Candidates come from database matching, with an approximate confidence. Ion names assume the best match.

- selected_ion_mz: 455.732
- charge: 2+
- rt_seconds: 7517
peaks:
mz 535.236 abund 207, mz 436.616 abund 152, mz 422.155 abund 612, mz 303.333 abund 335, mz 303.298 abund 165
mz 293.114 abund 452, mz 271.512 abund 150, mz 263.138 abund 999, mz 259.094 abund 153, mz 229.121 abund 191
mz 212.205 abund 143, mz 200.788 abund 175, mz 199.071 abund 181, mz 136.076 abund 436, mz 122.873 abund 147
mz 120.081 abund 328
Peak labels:
- y_2 +PF, 263.138
- b_2 +YE, 293.114
- b_3 +E, 422.155
- b_4 +L, 535.236
- internal EE, 259.094
- imm F, 120.081
- imm Y, 136.076
Sequence: YEELIPF
Conf.: fairly high
Not ruled out: nothing close
PTMs: none | Explained intensity: 66% | Neutral mass: 909.449 Da | Cleavage: one end was not made by the enzyme | Order taken from the database: Y1-E2, P6-F7

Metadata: Digestion: trypsin. Frag. method: HCD.